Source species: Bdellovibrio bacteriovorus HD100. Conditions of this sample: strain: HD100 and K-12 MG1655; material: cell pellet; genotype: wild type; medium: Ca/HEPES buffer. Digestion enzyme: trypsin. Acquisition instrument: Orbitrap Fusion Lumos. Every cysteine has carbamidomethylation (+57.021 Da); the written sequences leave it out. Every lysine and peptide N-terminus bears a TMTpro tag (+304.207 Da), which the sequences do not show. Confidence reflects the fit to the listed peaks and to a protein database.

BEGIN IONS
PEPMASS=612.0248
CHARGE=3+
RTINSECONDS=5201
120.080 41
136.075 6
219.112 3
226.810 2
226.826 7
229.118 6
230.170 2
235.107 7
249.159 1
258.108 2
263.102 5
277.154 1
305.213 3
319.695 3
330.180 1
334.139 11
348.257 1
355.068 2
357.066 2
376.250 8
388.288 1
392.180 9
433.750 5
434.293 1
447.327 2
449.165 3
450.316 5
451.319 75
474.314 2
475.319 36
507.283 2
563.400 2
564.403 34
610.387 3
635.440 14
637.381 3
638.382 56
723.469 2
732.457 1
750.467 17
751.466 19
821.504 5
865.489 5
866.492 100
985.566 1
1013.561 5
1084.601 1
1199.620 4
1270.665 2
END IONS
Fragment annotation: 120.080 imm(F), 136.075 imm(Y), 219.112 internal FA, 229.118 internal LD, 235.107 internal DF-CO, 249.159 internal YL-CO, 258.108 internal ADA, 263.102 internal DF, 277.154 internal YL, 305.213 tag ion, 334.139 internal DFA, 348.257 a1, 376.250 b1, 392.180 internal YLD, 434.293 y1-NH3, 447.327 a2, 449.165 internal DFAD, 451.319 y1, 475.319 b2, 564.403 y2, 610.387 a3, 635.440 y3, 638.382 b3, 723.469 a4, 732.457 y4-H2O, 750.467 y4, 751.466 b4, 821.504 y5, 866.492 b5, 985.566 a6, 1013.561 b6, 1084.601 b7, 1199.620 b8, 1270.665 b9
Proposed sequence: AVYLDFADAIK
Confidence in the match: near certain, 99%
Theoretical neutral mass: 1833.0533 Da | Precursor mass error: -0.4 ppm | Intensity explained: 92% | Cleavages seen: 10 of 10 | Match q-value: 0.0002 | Source protein: succinate dehydrogenase (sdhA, Q6MRQ0) | Location: 355-365 | Protein's organism: Bdellovibrio bacteriovorus | Precursor neutral mass: 1833.053 Da | Residues whose order the peaks leave open: none